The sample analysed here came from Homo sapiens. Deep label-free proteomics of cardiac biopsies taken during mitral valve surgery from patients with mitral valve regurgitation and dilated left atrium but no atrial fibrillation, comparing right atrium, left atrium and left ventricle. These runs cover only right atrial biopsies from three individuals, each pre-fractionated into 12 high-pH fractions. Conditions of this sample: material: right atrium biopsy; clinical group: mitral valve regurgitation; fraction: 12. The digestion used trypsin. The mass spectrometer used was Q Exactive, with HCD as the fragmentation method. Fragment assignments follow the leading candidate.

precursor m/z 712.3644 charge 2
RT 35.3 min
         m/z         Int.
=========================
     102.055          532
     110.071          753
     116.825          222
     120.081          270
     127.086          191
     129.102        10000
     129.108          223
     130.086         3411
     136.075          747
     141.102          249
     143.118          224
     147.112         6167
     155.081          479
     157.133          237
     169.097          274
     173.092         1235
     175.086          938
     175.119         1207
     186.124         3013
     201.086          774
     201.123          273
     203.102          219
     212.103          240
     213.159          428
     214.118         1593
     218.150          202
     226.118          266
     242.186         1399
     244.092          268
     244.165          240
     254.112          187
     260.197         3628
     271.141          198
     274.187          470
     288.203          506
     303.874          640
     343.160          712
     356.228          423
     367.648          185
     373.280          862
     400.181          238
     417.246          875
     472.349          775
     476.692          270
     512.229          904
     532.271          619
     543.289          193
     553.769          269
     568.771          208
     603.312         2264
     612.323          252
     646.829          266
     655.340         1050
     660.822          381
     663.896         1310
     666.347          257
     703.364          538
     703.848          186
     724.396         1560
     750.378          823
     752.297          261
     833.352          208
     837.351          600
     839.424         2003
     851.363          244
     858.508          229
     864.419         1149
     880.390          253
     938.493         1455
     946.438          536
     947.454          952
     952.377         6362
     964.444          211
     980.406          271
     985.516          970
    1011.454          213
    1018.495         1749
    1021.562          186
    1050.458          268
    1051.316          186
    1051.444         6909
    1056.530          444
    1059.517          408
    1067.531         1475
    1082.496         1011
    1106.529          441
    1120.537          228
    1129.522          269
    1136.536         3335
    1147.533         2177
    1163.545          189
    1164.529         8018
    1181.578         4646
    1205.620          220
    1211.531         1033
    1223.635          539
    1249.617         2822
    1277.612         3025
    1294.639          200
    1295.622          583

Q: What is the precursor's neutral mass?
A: 1422.714 Da, from (m/z − 1.00728) × 2.

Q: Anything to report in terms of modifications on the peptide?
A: Yes - oxidation on W3.

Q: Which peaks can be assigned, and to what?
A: 147.112 y1, 260.197 y2, 373.280 y3, 472.349 y4, 858.508 y7, 1021.562 y8, 1223.635 y9, 612.323 y9^2, 201.086 b2, 837.351 b6, 952.377 b7, 476.692 b7^2, 1051.444 b8, 1164.529 b9, 1277.612 b10, 129.102 y1-H2O, 130.086 y1-NH3, 242.186 y2-H2O, 1205.620 y9-H2O, 603.312 y9-H2O^2, 173.092 a2, 1136.536 a9, 1249.617 a10, 703.364 precursor-H2O^2, 703.848 precursor-NH3^2, 213.159 int. VL, 102.055 immonium E, 136.075 immonium Y

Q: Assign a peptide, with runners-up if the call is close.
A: AEW[Oxidation]YRDDVLLK
Confidence: strong, 90%

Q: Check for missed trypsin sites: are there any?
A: 1: after R5.